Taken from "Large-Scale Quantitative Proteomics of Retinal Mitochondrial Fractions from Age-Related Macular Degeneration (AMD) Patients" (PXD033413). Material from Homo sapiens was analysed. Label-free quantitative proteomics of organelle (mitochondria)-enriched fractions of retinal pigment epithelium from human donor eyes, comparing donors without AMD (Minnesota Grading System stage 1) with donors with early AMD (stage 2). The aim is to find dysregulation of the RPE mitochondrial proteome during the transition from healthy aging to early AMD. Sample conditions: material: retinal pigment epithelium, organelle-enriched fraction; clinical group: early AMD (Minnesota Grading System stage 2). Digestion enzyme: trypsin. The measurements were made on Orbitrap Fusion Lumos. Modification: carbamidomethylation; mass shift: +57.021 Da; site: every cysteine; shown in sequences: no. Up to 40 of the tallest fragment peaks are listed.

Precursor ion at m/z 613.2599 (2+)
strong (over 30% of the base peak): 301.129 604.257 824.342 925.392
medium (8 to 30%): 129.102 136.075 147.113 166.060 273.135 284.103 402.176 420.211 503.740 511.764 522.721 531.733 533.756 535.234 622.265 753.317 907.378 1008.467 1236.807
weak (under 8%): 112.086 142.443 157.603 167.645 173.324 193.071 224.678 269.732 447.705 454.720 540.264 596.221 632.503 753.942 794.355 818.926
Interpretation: YHTAMSDGSEK [99%]
PTMs: none
Error: -2.3 ppm
Explained intensity: 66%
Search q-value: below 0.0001
Source protein: Unconventional myosin-VIIa (MYO7A, Q13402)
Location: 1057-1067
Neutral mass: 1224.505 Da
Residues whose order the peaks leave open: G8-E10
Peak identities: 129.102 -> y1-H2O, 136.075 -> Y immonium, 147.113 -> y1, 273.135 -> a2, 301.129 -> b2, 402.176 -> b3, 420.211 -> y4, 522.721 -> y10-H2O++, 531.733 -> y10++, 535.234 -> y5, 604.257 -> b5, 622.265 -> y6, 753.317 -> y7, 824.342 -> y8, 907.378 -> y9-H2O, 925.392 -> y9